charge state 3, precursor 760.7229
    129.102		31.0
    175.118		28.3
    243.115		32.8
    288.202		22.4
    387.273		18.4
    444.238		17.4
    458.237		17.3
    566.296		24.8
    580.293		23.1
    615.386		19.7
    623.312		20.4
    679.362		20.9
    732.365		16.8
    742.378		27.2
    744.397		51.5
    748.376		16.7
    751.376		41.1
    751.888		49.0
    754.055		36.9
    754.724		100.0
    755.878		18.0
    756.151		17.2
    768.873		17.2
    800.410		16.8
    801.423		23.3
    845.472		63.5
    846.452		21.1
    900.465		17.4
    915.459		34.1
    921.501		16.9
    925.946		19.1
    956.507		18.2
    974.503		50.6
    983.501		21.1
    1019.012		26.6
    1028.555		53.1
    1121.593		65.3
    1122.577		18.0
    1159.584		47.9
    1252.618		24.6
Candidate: KEMGIQEVLMFETEDLVLR
Chance of being right: 0.99
Mods: none
Calculated monoisotopic mass: 2279.1541 Da
Cleavages seen: 10 of 18
Measured neutral mass: 2279.147 Da
Interpreted peaks: 175.118 [y1], 288.202 [y2], 387.273 [y3], 615.386 [y5], 845.472 [y7], 974.503 [y8], 1121.593 [y9], 1252.618 [y10], 915.459 [b8], 458.237 [b8++], 1028.555 [b9], 1159.584 [b10], 580.293 [b10++], 768.873 [b13++], 956.507 [y8-H2O], 754.724 [precursor-H2O+++]

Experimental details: Experimental condition: run type: standard. Fragmentation mode: HCD. No biological sample was used; the peptides were synthesised.